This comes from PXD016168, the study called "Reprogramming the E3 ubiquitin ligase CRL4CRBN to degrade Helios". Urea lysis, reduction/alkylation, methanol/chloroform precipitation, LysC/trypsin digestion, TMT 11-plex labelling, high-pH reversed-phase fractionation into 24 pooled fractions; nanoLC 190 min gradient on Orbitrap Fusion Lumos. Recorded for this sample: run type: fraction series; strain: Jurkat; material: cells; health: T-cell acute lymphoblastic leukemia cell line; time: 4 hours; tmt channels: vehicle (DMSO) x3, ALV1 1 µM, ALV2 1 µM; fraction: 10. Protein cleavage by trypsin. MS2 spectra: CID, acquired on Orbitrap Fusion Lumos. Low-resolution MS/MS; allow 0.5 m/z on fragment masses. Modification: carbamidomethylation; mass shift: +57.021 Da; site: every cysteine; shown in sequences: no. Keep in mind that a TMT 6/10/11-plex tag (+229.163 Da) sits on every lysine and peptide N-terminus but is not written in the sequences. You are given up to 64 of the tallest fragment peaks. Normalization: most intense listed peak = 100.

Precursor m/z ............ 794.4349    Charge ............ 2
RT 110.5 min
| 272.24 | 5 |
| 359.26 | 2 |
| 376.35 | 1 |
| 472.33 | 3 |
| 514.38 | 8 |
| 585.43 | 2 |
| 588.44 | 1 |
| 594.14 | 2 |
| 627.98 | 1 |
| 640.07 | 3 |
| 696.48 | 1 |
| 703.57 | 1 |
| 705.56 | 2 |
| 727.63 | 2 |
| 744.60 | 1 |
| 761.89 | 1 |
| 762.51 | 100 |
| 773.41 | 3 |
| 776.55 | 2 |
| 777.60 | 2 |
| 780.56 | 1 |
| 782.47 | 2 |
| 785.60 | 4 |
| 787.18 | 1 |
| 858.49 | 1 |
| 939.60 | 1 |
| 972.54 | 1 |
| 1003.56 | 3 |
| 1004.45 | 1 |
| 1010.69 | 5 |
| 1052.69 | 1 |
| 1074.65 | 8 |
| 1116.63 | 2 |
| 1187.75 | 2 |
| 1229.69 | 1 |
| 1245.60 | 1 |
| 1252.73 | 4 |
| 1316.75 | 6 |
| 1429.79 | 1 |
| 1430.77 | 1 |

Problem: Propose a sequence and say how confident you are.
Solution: EIIGGM(+15.99)LDIEPR
How sure: 0.99

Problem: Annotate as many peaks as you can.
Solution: y(2)+ 272.24 | b(2)+ 472.33 | y(4)+ 514.38 | b(3)+ 585.43 | p-H2O++ 785.60 | y(9)+ 1003.56 | y(9)+ isotope 1004.45 | b(8)+ 1074.65 | b(9)+ 1187.75 | b(10)+ 1316.75

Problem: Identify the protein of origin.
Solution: CWF19-like protein 2 (CWF19L2, Q2TBE0), residues 848 to 859.

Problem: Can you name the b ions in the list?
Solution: b2, b3, b8, b9 and b10.

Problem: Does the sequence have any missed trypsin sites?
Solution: No, none.